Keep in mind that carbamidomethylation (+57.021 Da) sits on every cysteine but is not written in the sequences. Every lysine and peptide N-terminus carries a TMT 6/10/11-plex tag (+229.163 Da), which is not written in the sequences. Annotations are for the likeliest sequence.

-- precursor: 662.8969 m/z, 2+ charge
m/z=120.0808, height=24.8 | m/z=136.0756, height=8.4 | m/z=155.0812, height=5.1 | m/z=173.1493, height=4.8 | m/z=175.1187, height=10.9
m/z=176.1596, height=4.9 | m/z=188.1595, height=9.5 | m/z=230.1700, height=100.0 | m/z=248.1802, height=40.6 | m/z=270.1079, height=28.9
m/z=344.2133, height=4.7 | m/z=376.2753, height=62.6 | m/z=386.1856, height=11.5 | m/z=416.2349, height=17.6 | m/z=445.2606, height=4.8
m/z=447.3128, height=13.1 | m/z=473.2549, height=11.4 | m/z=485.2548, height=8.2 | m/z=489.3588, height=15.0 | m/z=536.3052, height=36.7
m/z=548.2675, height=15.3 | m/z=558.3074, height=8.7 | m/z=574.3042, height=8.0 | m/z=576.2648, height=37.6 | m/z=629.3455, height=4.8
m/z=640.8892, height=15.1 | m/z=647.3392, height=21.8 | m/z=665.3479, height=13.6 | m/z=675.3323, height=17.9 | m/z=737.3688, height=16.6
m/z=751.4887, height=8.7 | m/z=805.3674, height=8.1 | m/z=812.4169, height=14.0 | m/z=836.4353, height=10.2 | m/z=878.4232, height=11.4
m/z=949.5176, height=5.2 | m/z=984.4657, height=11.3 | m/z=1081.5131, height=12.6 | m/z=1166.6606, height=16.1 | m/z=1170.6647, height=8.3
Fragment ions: {"intact tag": 230.1700, "y1": 376.2753, "b4": 737.3688, "y2": 489.3588, "b2": 473.2549, "b5": 836.4353, "y4": 751.4887, "imm. Y": 136.0756, "b3": 574.3042, "b6": 949.5176, "a2": 445.2606, "b1": 344.2133}
Peptide call: NETYVLK
Estimated confidence: 99%
Molecular formula: C55[13C]8H103N11[15N]2O17 | Theoretical neutral mass: 1323.7804 Da | Intensity explained: 37% | Bonds covered: 6 of 6 | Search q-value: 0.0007 | Measured neutral mass: 1323.779 Da | Stretches of unproven order: none

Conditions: The sample material stems from Homo sapiens. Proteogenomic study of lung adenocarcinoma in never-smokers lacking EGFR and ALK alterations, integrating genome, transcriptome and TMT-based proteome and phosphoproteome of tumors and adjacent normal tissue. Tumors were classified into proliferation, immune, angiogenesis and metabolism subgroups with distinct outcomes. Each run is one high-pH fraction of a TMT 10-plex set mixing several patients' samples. Sample conditions: material: lung tissue; clinical group: never-smoker lung adenocarcinoma without EGFR or ALK alteration; extract: tryptic peptides, high-pH reversed-phase fraction, global proteome; fraction: 18. enzyme=trypsin. These are HCD spectra acquired on Q Exactive.